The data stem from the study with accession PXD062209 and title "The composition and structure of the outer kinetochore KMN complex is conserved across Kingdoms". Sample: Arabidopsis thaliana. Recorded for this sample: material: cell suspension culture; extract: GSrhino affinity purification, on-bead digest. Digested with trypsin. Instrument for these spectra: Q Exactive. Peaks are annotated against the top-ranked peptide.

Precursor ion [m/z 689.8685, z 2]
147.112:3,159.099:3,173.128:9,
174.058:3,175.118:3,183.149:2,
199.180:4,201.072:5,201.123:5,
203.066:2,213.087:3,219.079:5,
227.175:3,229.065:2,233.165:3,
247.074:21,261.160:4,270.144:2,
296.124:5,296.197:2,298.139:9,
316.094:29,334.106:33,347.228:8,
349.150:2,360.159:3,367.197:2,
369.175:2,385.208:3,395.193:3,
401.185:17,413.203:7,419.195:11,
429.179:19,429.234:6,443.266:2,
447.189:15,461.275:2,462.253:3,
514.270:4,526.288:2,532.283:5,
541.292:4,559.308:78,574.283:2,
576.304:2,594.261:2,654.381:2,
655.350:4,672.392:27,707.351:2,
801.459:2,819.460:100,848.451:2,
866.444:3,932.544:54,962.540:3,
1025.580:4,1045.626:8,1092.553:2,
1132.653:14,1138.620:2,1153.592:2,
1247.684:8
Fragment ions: y1 147.11, y3 347.23, y4 462.25, y5 559.31, y6 672.39, y7 819.46, y8 932.54, y9 1045.63, y10 1132.65, y11 1247.68, b2 247.07, b3 334.11, b4 447.19, y5-18 541.29, y6-18 654.38, b2-18 229.07, b3-18 316.09, b4-18 429.18, a2 219.08, a4 419.20, internal SL-28 173.13, internal LI-28 199.18, internal SL 201.12, internal DS 203.07, internal PD 213.09, internal LI 227.18, internal IF-28 233.17, internal IF 261.16, internal PDTV 413.20, internal DSLI 429.23, internal SLIF 461.28
Suggested sequence: MDSLIFLPDTVK
Posterior probability: 0.99
Modifications: none
Explained intensity: 82%
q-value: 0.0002
Neutral mass: 1377.722 Da